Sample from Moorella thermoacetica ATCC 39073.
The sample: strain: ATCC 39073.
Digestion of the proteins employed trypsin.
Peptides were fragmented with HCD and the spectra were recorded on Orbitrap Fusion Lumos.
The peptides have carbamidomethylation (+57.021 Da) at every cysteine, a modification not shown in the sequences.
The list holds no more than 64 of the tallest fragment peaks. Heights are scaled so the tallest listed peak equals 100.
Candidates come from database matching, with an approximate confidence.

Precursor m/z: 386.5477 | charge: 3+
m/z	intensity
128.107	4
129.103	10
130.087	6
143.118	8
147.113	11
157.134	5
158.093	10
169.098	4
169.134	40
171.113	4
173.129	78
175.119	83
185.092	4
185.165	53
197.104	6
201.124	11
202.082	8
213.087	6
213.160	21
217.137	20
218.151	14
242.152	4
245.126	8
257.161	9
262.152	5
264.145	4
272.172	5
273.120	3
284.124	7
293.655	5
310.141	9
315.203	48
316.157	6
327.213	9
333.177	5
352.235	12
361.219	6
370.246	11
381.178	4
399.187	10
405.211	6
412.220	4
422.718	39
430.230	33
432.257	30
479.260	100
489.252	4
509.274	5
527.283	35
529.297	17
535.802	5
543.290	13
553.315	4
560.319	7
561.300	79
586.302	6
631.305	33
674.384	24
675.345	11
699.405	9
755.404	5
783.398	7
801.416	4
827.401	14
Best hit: SLIGRPETER
How sure: near certain
PTMs: none
Molecular formula: C48H84N16O17
Calculated monoisotopic mass: 1156.6200 Da
Intensity explained: 37%
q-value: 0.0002
Precursor neutral mass: 1156.621 Da
Fragment annotation: 479.260 -> y8++, 175.119 -> y1, 173.129 -> a2, 422.718 -> y7++, 631.305 -> y5, 827.401 -> y7-NH3, 201.124 -> b2, 158.093 -> y1-NH3, 327.213 -> internal-IGR, 405.211 -> y3, 316.157 -> y5++, 535.802 -> y9++
Probably co-isolated: AGIVDPAK [z=2] - 147.113 -> y1, 218.151 -> y2, 242.152 -> b3, 315.203 -> y3, 430.230 -> y4, 529.297 -> y5, 699.405 -> y7